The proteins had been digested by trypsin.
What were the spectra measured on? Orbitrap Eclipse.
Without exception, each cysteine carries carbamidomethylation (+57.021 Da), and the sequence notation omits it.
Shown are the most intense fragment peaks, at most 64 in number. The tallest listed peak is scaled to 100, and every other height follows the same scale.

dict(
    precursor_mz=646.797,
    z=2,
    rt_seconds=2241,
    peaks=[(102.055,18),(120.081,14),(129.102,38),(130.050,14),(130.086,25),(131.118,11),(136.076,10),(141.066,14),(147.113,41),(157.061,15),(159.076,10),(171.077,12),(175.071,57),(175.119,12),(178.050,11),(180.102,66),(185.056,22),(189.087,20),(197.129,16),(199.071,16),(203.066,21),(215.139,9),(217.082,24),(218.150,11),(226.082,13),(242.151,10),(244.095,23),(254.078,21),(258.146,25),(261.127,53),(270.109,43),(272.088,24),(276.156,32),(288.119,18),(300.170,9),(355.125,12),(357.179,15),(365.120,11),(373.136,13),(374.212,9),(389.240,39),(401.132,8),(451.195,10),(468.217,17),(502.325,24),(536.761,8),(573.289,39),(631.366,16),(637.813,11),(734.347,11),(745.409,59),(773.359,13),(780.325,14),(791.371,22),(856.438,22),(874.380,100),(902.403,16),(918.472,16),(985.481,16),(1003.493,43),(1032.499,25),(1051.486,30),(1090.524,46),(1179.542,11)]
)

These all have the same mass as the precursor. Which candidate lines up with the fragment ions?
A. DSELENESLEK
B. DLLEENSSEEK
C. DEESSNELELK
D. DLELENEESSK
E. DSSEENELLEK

The answer is E. A count of matched b and y ions gives 5 for A, 2 for B, 5 for C, 2 for D and 9 for E.

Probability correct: 99%
Fragment annotation:
102.055 immonium E
129.102 y1-18
130.086 y1-17
147.113 y1
175.071 a2
185.056 b2-18
203.066 b2
258.146 y2-18
272.088 b3-18
276.156 y2
355.125 int(EEN-18)
357.179 int(NEL)
373.136 int(EEN)
389.240 y3
401.132 b4-18
502.325 y4
536.761 y9-18^2
631.366 y5
745.409 y6
856.438 y7-18
985.481 y8-18
1003.493 y8
1090.524 y9